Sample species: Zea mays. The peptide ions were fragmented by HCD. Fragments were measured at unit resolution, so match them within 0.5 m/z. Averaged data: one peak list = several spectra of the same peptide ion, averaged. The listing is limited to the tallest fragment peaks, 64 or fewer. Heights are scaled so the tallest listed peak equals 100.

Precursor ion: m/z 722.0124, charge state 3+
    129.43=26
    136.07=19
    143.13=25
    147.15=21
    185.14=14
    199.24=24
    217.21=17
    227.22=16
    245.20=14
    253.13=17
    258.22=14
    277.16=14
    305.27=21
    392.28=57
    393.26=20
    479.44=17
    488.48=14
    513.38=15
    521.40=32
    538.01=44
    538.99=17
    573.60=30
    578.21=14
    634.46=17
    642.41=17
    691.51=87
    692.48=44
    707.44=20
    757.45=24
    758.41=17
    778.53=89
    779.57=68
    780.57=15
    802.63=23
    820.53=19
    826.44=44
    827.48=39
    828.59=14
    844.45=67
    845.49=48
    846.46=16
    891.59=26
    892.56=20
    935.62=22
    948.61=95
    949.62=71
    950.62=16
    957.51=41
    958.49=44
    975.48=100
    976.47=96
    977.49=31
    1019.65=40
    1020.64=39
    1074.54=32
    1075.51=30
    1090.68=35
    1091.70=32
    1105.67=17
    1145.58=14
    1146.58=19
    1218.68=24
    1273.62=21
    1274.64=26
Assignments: b_8 at 975.48, y_10 at 948.61, y_8 at 778.53, y_7 at 691.51, y_10 M+1 at 949.62, b_7 at 844.45, y_4 at 392.28, b_9^2 at 538.01, y_7 M+1 at 692.48, y_17^2 or b_7-18 at 826.44, b_8-18 at 957.51, y_11 at 1019.65, y_12 at 1090.68, y_5 at 521.40, b_9 at 1074.54, b_10^2 at 573.60, y_9 at 891.59, b_6 at 757.45, b_12 at 1273.62, y_3 at 305.27, y_1 at 147.15, y_4 M+1 at 393.26, b_2 at 253.13, y_6 at 634.46, b_5 at 642.41, b_4 at 513.38, b_10 at 1145.58, b_8^2 at 488.48
Candidate: HDLFEDSMVAAGLSGIESGTK
Reliability: near certain
Alternative assignments: none in contention
Molecular formula: C92H146N24O34S | Theoretical neutral mass: 2163.0154 Da | Residues the ladder does not order: H1-D2, L3-F4, G19-T20